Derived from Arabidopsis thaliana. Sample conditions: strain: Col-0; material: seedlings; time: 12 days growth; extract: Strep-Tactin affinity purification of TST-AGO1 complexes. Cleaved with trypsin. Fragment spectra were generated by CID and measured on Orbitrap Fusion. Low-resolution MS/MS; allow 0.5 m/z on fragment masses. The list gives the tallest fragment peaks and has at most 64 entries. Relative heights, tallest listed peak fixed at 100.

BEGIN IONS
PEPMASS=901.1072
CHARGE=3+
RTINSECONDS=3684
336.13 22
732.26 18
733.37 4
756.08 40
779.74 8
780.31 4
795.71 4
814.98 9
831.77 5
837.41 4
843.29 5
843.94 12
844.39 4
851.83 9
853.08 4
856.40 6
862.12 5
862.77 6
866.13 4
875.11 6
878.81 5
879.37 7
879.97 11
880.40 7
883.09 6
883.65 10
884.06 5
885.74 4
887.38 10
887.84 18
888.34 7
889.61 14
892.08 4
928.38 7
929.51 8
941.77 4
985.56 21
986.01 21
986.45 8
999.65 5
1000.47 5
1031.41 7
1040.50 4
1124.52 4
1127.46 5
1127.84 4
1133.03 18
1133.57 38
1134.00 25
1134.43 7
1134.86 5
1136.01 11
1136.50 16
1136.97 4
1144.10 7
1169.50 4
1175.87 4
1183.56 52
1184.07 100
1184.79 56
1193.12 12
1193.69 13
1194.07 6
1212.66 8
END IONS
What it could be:
1. ATFYDEEKFSKNELAPVPGEIPGY (90%)
Precursor mass error: +1.4 ppm | Bond coverage: 6 of 23 | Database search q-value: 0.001 | Observed mass: 2700.300 Da | Residues whose order the peaks leave open: A1-T2, F3-E7, K8-L14, P16-V17, P18-I21, P22-Y24
Peaks accounted for: 336.13 = y3; 732.26 = y7; 928.38 = y9; 999.65 = y10; 843.94 = y22+++; 856.40 = b7; 851.83 = b14++; 887.84 = b15++; 985.56 = b17++; 1184.07 = b21++; 733.37 = y7 isotope